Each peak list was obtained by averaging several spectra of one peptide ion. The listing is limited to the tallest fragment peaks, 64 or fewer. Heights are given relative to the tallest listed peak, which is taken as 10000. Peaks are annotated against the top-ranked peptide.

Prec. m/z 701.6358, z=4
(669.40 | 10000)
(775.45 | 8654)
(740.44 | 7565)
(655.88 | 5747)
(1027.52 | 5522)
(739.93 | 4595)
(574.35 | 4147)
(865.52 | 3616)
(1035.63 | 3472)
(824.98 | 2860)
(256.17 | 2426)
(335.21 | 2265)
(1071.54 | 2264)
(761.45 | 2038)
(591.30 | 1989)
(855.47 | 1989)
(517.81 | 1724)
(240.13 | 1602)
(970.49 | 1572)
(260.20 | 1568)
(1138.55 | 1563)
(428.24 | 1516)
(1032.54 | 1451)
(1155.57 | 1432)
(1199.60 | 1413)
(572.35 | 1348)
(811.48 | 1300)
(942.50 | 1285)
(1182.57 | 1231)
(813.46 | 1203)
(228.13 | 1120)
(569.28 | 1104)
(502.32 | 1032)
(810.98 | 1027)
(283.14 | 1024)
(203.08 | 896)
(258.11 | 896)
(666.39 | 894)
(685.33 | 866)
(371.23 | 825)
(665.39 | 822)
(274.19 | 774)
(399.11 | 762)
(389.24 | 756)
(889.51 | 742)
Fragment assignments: {"274.19": "y(2)", "572.35": "y(5)", "669.40": "y(6)", "335.21": "y(6)++", "740.44": "y(7)", "855.47": "y(8)", "970.49": "y(9)", "1027.52": "y(10)", "1155.57": "y(11)", "428.24": "b(3)", "517.81": "b(9)++", "574.35": "b(10)++", "655.88": "b(11)++", "739.93": "b(13)++", "775.45": "b(14)++", "824.98": "b(15)++", "1032.54": "b(19)++", "1138.55": "y(11)-NH3", "569.28": "y(11)-H2O++", "228.13": "int(VQ)", "240.13": "int(PAA)", "283.14": "int(PGQ)"}
Interpretation: RRDPSLPVIIYPAAVQGDDAPGQIVR
Confidence: 99%
Could also be: none
Modifications: none
Elemental formula: C124H203N37O37
Monoisotopic mass: 2802.5141 Da
Intensity explained: 68%
Backbone bonds with an ion: 14 of 25
Source protein: Exodeoxyribonuclease 7 large subunit (xseA, P04994)
Protein positions: 162-187
Species: Escherichia coli

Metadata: The sample was obtained from Escherichia coli. Ions fragmented via HCD.